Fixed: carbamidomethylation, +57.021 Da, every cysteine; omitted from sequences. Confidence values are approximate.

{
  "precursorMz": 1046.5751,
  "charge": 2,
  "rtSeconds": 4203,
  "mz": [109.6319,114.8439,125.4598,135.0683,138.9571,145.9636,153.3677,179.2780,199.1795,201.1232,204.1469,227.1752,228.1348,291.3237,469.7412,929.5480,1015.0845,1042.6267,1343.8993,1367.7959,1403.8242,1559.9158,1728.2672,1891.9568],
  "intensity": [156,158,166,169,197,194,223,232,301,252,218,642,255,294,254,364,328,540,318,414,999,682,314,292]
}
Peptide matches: {"NLSM(ox)AGVTFIIIKDEVLGR": "fairly confident"}
Calculated monoisotopic mass: 2091.1398 Da; Error: -2.0 ppm; Matched intensity: 36%; Bond coverage: 5 of 18; From protein: Phosphoserine aminotransferase (serC, A0A2D3L5L3); Position in protein: 191-209; Order taken from the database: N1-L2, S3-A5, G6-V7, T8-I10, I12-R19
Assigned peaks: [(1403.8242, "y12"), (1559.9158, "y14"), (1042.6267, "y9"), (929.5480, "y8"), (228.1348, "b2")]

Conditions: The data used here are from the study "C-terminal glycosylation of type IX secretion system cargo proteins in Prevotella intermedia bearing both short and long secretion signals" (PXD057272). The sample was sourced from Prevotella intermedia ATCC 25611 = DSM 20706. Recorded for this sample: strain: ATCC 25611; medium: brain-heart infusion and tryptic soy broth with hemin, vitamin K and cysteine; time: 24 h growth. Digestion protease: trypsin. Instrument: Orbitrap Fusion Lumos.